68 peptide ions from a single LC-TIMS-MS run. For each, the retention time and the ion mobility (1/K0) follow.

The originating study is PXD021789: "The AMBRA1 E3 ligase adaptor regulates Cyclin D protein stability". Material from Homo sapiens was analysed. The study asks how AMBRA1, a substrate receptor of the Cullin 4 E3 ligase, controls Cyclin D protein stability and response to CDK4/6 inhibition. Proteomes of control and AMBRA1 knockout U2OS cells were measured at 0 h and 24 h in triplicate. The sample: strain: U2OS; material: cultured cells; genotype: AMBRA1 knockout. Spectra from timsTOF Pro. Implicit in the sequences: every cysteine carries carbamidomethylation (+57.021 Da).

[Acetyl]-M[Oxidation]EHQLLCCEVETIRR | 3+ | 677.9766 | 18.7 min | 0.919
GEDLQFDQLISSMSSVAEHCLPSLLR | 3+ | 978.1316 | 41.8 min | 1.038
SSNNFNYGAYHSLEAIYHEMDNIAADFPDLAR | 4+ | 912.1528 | 38.6 min | 0.974
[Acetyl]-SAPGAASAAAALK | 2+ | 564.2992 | 13.0 min | 0.897
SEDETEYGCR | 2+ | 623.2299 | 1.5 min | 0.897
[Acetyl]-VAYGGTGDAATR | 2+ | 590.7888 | 6.7 min | 0.912
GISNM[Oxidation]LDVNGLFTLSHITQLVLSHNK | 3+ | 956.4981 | 38.3 min | 1.194
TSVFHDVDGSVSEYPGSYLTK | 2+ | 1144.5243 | 30.2 min | 1.258
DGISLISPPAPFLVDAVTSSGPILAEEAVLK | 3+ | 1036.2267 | 44.3 min | 1.119
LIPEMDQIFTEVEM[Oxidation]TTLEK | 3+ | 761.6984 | 37.7 min | 0.958
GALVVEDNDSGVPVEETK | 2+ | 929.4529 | 16.8 min | 1.125
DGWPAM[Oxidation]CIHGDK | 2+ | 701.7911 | 11.8 min | 0.990
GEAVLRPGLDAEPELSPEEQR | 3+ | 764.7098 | 19.0 min | 0.913
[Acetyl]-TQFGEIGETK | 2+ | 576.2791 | 6.6 min | 0.890
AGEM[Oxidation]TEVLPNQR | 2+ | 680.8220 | 9.4 min | 0.955
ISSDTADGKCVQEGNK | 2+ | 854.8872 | 16.0 min | 1.131
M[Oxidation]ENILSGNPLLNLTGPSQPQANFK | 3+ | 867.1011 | 30.6 min | 0.988
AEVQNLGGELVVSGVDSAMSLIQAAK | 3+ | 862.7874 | 41.0 min | 1.095
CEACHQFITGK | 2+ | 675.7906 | 7.5 min | 0.954
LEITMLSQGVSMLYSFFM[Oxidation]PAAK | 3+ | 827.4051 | 46.0 min | 1.052
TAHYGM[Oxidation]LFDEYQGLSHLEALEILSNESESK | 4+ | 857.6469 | 31.8 min | 1.069
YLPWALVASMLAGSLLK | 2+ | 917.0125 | 47.0 min | 1.175
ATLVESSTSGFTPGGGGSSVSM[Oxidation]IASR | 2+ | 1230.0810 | 20.1 min | 1.268
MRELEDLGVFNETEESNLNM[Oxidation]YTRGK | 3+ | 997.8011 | 36.5 min | 1.064
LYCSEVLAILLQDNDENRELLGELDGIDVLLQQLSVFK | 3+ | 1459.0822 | 47.0 min | 1.265
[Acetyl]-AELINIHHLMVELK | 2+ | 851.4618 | 43.3 min | 1.085
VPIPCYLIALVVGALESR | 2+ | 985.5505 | 47.1 min | 1.184
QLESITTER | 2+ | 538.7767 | 9.3 min | 0.870
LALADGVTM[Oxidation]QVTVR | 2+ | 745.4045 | 19.4 min | 1.018
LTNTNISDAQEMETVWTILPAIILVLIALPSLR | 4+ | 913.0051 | 47.5 min | 1.114
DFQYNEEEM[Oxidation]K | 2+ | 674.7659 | 9.1 min | 0.951
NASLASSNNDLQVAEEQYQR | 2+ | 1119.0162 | 17.9 min | 1.215
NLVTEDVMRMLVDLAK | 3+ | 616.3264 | 40.2 min | 0.865
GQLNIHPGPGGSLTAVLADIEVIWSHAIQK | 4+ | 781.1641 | 44.5 min | 0.944
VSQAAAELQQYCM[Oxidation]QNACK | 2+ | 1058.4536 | 15.3 min | 1.188
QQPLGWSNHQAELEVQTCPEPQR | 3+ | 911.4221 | 18.7 min | 1.015
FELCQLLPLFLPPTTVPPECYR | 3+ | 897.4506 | 43.2 min | 0.973
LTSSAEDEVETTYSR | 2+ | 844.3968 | 12.6 min | 1.057
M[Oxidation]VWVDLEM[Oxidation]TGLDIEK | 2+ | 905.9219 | 26.8 min | 1.126
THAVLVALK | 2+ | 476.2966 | 12.2 min | 0.872
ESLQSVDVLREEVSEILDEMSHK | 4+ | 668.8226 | 39.3 min | 0.915
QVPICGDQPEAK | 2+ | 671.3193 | 9.2 min | 0.963
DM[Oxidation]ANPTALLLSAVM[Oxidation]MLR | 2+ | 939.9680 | 43.5 min | 1.157
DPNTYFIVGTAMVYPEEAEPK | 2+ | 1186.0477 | 29.6 min | 1.260
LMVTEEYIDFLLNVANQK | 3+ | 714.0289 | 40.5 min | 0.967
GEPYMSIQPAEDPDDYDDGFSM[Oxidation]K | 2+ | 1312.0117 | 22.1 min | 1.270
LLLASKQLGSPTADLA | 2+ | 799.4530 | 24.0 min | 1.116
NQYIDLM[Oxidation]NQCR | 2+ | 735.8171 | 13.3 min | 1.004
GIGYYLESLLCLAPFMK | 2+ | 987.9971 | 44.3 min | 1.175
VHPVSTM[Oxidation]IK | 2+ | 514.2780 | 4.9 min | 0.886
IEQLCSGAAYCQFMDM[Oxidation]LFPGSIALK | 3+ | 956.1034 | 37.2 min | 1.029
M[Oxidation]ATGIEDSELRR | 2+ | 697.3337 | 8.8 min | 0.990
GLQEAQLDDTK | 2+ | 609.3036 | 1.9 min | 0.897
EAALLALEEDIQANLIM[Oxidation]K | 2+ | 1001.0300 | 37.5 min | 1.190
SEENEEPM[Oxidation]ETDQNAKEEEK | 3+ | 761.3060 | 4.2 min | 0.878
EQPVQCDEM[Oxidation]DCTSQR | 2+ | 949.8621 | 5.6 min | 1.086
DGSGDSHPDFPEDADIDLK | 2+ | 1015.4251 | 19.5 min | 1.167
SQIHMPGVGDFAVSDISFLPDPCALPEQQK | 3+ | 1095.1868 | 33.8 min | 1.103
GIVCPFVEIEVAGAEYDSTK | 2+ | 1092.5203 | 30.3 min | 1.246
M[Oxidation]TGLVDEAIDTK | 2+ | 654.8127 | 15.1 min | 0.956
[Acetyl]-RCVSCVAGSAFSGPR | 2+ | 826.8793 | 11.2 min | 1.050
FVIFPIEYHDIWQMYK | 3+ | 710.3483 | 34.7 min | 0.897
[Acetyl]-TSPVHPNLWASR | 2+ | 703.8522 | 11.2 min | 1.028
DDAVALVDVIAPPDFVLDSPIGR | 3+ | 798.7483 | 39.0 min | 0.942
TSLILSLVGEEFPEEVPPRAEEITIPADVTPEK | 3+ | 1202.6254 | 35.6 min | 1.154
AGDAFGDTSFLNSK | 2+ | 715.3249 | 19.3 min | 1.014
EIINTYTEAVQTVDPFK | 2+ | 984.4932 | 28.4 min | 1.192
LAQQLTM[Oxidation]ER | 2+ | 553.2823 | 7.8 min | 0.891